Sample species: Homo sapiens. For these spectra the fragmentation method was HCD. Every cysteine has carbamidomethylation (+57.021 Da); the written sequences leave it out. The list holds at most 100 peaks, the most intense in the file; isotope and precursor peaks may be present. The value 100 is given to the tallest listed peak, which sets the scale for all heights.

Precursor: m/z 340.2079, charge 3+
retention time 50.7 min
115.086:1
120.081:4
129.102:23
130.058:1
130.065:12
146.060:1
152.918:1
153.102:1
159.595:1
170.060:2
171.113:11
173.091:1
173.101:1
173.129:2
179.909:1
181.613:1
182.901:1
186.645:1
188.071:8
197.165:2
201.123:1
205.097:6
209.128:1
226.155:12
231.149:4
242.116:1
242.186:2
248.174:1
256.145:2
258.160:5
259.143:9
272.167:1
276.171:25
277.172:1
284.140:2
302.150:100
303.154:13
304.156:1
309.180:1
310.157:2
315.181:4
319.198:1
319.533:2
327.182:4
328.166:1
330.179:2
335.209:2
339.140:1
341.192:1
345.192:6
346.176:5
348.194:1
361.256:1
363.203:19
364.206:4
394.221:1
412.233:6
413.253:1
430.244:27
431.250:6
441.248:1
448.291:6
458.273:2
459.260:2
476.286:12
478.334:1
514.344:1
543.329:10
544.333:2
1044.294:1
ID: KFSLLKPW (prob. 0.99)
Molecular formula: C52H79N11O10; Monoisotopic mass: 1017.6011 Da; Precursor error: +0.7 ppm; Share of listed intensity explained: 75%; Organism: Homo sapiens
Peak annotations: 205.097 (y1), 302.150 (y2), 430.244 (y3), 543.329 (y4), 272.167 (y4^2+), 276.171 (b2), 363.203 (b3), 476.286 (b4), 284.140 (y2-18), 412.233 (y3-18), 258.160 (b2-18), 259.143 (b2-17), 345.192 (b3-18), 346.176 (b3-17), 173.101 (b3-18^2+), 458.273 (b4-18), 459.260 (b4-17), 248.174 (a2), 335.209 (a3), 448.291 (a4), 173.129 (internal SL-28), 201.123 (internal SL), 226.155 (internal KP), 242.186 (internal LK), 330.179 (internal FSL-18), 348.194 (internal FSL), 120.081 (Imm-F), 277.172 (b2 isotope), 303.154 (y2 isotope), 304.156 (y2 2nd isotope), 364.206 (b3 isotope), 431.250 (y3 isotope), 544.333 (y4 isotope)